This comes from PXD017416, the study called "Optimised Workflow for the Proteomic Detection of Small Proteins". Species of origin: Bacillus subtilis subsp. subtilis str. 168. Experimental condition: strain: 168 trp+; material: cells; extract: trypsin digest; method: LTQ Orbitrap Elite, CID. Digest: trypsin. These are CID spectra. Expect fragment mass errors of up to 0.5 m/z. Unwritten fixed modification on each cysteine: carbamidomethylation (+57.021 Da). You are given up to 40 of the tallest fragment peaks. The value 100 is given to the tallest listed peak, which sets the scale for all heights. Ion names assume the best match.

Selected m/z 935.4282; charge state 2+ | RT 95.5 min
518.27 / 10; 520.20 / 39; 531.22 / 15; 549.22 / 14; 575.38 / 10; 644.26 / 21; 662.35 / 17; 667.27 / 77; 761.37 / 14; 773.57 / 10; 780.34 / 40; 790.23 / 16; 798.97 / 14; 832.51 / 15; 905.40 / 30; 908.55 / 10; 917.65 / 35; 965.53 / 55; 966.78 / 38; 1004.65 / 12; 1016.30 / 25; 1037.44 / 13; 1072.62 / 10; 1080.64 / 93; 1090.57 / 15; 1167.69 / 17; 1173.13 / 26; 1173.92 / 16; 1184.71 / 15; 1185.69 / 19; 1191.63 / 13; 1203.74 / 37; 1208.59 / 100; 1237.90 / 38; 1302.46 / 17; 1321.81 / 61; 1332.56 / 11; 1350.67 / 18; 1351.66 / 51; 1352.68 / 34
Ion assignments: y4 520.20, y5 +F 667.27, y6 +I 780.34, y7 +Q 908.55, y8 +G 965.53, y9 +D 1080.64, y10 +Q 1208.59, y11 +I 1321.81, y14++ +AGF 798.97, b6 549.22, b7 +I 662.35, b9 +QD 905.40, b11 +GQ 1090.57, b12 +I 1203.74, b13 +F 1350.67, y10-NH3 1191.63, b6-H2O 531.22, b7-H2O 644.26, b11-H2O 1072.62, b12-H2O 1185.69, b13-H2O 1332.56, b8 or y14-H2O++ 790.23
Proposed peptide: TGDAGFIQDGQIFCQGR
Chance of being right: 0.99
Runners-up: none close
PTMs: only the fixed ones | Precursor mass error: -3.0 ppm | Share of listed intensity explained: 65% | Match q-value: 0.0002 | Protein's organism: Bacillus subtilis | Measured neutral mass: 1868.842 Da